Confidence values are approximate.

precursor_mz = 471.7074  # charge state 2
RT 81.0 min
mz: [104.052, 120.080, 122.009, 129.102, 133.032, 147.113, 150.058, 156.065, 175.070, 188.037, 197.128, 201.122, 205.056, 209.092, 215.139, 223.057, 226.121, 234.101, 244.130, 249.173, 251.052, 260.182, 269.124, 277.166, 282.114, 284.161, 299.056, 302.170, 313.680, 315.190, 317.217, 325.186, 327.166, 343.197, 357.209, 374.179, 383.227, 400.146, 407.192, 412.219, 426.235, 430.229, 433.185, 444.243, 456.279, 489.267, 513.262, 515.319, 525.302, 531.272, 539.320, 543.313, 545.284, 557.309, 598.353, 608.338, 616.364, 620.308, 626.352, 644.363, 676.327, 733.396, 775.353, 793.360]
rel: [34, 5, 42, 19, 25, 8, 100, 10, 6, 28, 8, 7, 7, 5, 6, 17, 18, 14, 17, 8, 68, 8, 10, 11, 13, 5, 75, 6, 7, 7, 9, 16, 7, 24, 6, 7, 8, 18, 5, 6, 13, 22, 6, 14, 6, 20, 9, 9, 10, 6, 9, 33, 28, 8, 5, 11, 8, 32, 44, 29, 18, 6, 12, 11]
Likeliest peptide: DKVSLTC(mmts)M [99%]
Formula: C37H67N9O13S3; Calculated monoisotopic mass: 941.4020 Da; Error: -1.9 ppm; Bond coverage: 6 of 7; Measured neutral mass: 941.400 Da; Stretches of unproven order: D1-K2
Matched peaks: 104.05: M immonium | 150.06: y1 | 197.13: internal LT-H2O | 201.12: internal SL | 215.14: internal LT | 223.06: internal TC(mmts)-CO | 226.12: b2-H2O | 244.13: b2 | 251.05: internal TC(mmts) | 284.16: internal SLT-H2O | 299.06: y2 | 302.17: internal SLT | 313.68: b6-H2O^2 | 325.19: b3-H2O | 343.20: b3 | 412.22: b4-H2O | 430.23: b4 | 515.32: a5 | 525.30: b5-H2O | 543.31: b5 | 616.36: a6 | 626.35: b6-H2O | 644.36: b6 | 775.35: b7-H2O | 793.36: b7

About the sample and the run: The proteins were cleaved with trypsin. MS instrument: LTQ Orbitrap Elite.